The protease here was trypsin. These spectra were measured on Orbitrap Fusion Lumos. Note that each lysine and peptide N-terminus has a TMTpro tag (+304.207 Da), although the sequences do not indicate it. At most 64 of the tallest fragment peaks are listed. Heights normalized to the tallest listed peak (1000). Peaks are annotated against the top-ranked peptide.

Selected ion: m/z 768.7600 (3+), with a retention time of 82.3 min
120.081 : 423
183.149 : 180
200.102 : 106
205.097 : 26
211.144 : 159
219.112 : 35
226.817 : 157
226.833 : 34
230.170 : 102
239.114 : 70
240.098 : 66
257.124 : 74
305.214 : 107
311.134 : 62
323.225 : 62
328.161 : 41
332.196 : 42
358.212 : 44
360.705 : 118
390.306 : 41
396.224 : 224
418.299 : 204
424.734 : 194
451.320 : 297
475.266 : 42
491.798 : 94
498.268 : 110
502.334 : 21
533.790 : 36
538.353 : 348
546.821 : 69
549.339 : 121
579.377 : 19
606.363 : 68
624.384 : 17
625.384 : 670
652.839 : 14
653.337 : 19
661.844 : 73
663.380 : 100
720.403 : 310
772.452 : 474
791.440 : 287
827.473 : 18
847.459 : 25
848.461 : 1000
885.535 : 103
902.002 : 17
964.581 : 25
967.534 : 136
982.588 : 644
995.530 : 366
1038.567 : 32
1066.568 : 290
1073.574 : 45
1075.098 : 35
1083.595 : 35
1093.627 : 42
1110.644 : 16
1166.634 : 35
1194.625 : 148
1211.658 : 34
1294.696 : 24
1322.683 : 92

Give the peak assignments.
451.320 y1, 538.353 y2, 625.384 y3, 772.452 y4, 885.535 y5, 982.588 y6, 491.798 y6(2+), 1110.644 y7, 418.299 b1, 549.339 b2, 606.363 b3, 663.380 b4, 720.403 b5, 791.440 b6, 848.461 b7, 995.530 b8, 1066.568 b9, 1194.625 b10, 1322.683 b11, 964.581 y6-H2O, 1093.627 y7-NH3, 546.821 y7-H2O(2+), 390.306 a1, 967.534 a8, 1038.567 a9, 1166.634 a10, 1294.696 a11, 183.149 int PL-CO, 200.102 int AQ, 205.097 int GF, 211.144 int PL, 219.112 int FA, 257.124 int QQ, 328.161 int AQQ, 358.212 int PLF, 120.081 imm(F), 305.214 tag ion

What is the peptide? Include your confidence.
LMGGGAGFAQQPLFSSK 99%

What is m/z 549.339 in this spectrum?
m/z 549.339 is b2: the first 2 residues (LM), charge 1+.

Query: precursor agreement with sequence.
Error -0.5 ppm vs. calculated m/z 768.7604.

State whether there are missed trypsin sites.
There are none.

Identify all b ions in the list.
b1, b2, b3, b4, b5, b6, b7, b8, b9, b10 and b11.